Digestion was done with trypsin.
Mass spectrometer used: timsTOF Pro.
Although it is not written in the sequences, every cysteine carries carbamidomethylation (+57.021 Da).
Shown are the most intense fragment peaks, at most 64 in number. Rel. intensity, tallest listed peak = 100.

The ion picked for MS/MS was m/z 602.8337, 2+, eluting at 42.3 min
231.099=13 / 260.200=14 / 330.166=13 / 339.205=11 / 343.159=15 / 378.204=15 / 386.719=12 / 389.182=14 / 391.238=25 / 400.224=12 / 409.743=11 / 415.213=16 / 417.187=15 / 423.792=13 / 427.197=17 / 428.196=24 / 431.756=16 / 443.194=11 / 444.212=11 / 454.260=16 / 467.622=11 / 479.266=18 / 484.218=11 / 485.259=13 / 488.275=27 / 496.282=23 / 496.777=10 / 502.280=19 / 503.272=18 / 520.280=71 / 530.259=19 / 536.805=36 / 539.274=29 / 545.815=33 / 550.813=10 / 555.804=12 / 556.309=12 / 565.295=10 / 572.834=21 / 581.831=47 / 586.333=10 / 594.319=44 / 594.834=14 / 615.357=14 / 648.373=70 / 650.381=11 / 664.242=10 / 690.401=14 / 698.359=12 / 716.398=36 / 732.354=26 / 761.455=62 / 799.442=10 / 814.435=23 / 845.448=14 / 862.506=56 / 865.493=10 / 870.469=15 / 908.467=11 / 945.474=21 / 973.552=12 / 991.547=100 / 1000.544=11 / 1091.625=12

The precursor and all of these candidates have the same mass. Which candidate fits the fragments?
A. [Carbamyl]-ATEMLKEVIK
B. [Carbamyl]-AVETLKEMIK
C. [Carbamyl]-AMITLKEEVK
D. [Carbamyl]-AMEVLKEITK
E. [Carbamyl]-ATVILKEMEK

Choose B, [Carbamyl]-AVETLKEMIK.

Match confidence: 90%
Labelled peaks: y2 +IK 260.200, y3 +M 391.238, y4 +E 520.280, y5 +K 648.373, y6 +L 761.455, y7 +T 862.506, y7++ 431.756, y8 +E 991.547, y8++ 496.282, y9++ +V 545.815, b3 +[Carbamyl]-AVE 343.159, b4 +T 444.212, b7 +LKE 814.435, b8 +M 945.474, y8-H2O 973.552, y9-H2O++ 536.805, b5-H2O 539.274, prec-NH3++ 594.319, internal ET 231.099, internal VET 330.166